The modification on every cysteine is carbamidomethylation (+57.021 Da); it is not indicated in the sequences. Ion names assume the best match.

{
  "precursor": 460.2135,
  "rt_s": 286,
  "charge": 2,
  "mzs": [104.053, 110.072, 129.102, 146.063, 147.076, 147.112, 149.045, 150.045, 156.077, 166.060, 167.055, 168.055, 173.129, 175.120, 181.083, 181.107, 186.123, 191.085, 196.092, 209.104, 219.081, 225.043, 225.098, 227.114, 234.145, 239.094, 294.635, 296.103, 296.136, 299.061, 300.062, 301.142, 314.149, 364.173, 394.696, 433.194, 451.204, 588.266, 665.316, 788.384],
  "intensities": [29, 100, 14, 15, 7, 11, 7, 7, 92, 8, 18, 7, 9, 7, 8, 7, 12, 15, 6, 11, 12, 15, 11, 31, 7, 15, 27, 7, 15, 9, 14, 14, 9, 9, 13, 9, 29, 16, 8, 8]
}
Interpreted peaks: [(104.053, "imm. M"), (110.072, "imm. H"), (156.077, "y1"), (191.085, "a2"), (209.104, "y2-H2O"), (219.081, "b2"), (225.098, "internal HS"), (227.114, "y2"), (294.635, "y5^2"), (296.136, "internal SHA"), (314.149, "b3-H2O"), (364.173, "y3"), (394.696, "y7^2"), (433.194, "y4-H2O"), (451.204, "y4"), (588.266, "y5"), (788.384, "y7")]
Match: MSLHSHAH
Match confidence: confident
Molecular formula: C38H58N14O11S
Share of listed intensity explained: 65%
Measured neutral mass: 918.412 Da
Order not fixed by the main ion series: none

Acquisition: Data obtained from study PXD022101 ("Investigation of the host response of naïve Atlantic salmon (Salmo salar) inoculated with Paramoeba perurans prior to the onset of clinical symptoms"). The sample is from Salmo salar. Recorded for this sample: material: blood serum. Peptides were produced with trypsin as the protease. Tandem mass spectra were obtained on Q Exactive by means of HCD fragmentation.